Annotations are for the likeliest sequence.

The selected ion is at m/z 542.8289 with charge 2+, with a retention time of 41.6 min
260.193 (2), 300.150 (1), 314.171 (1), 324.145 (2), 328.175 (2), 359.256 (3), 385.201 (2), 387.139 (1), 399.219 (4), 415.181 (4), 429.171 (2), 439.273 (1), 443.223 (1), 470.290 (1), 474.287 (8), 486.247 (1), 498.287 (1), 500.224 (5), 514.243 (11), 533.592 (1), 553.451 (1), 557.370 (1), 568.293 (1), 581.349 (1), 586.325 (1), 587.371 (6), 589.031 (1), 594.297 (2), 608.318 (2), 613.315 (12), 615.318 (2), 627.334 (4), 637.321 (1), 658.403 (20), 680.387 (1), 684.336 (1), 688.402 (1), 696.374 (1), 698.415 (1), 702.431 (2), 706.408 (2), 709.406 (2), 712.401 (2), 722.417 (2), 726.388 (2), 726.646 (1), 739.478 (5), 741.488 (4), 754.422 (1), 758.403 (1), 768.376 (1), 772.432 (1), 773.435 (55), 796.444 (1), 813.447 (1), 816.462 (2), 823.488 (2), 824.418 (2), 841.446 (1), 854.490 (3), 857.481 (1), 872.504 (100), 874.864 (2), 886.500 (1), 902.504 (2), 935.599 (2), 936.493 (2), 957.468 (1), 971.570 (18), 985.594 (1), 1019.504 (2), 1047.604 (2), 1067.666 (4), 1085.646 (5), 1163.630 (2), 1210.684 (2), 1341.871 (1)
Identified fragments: 260.19 = y2, 359.26 = y3, 474.29 = y4, 587.37 = y5, 658.40 = y6, 773.44 = y7, 872.50 = y8, 971.57 = y9, 498.29 = b5, 726.39 = b7, 854.49 = y8-H2O, 470.29 = a5, 300.15 = internal DAI, 314.17 = internal VVD, 385.20 = internal VVDA, 399.22 = internal VDAI, 415.18 = internal DAID
ID: IVVDAIDVLK
Est. probability: 99%
Modified residues: none; Elemental formula: C50H89N11O15; Intensity explained: 65%; Backbone bonds with an ion: 8 of 9; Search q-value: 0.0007; From protein: DNA-dependent protein kinase catalytic subunit (PRKDC, P78527); Location: 1843-1852; Organism: Homo sapiens; Measured neutral mass: 1083.643 Da; Residues whose order the peaks leave open: L9-K10

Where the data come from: The sample material stems from Homo sapiens. Pleural effusion cells lysed; HLA class I complexes immunoprecipitated with W6/32 on Protein A resin, eluted with 10% acetic acid, filtered through a 5 kDa cutoff; Evosep One Whisper 20 SPD, timsTOF Pro 2 DDA with iRT peptides. Recorded for this sample: material: pleural effusion cells; clinical group: epithelioid malignant pleural mesothelioma; extract: HLA class I peptides (W6/32 immunoprecipitation). A protease was not used on the sample before the peptides were measured. Which instrument? Bruker Daltonics timsTOF series.